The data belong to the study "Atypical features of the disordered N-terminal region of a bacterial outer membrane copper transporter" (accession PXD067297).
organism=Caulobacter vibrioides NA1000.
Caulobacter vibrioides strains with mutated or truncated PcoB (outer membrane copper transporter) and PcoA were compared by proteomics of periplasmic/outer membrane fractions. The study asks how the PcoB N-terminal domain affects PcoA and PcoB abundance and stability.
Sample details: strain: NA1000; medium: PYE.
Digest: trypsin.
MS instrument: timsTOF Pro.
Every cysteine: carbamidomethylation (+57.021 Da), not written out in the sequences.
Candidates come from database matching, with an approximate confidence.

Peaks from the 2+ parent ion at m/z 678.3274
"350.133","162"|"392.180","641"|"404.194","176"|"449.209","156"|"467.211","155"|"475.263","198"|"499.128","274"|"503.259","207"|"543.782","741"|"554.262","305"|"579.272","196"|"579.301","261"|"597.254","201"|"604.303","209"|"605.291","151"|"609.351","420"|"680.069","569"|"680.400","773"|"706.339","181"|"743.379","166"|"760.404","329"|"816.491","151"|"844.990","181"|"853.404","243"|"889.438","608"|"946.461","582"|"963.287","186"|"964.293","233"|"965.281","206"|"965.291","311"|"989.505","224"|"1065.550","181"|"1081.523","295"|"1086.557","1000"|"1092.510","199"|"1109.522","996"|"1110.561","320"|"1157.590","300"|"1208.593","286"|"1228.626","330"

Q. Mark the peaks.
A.
- 467.211: y4
- 853.404: y8
- 404.194: b4
- 503.259: b5 +V
- 604.303: b6 +T
- 760.404: b8 +GV
- 889.438: b9 +E
- 946.461: b10 +G
- 1109.522: b11 +Y
- 1208.593: b12 +V
- 392.180: y3-H2O
- 449.209: y4-H2O
- 743.379: b8-NH3
- 1092.510: b11-NH3
- 475.263: a5
- 1081.523: a11
- 350.133: int(EGY)

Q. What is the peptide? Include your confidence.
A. FAGQVTGVEGYVE
Probability correct: 99%

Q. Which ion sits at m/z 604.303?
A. mz=604.303; ion=b6; description=the first 6 residues (FAGQVT), charge 1+

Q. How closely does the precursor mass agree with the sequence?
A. The theoretical value, m/z 678.3275, yields a relative error of -0.2 ppm.

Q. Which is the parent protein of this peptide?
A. Methylenetetrahydrofolate--tRNA-(uracil-5-)-methyltransferase TrmFO (trmFO, Q9A566), residues 360 to 372.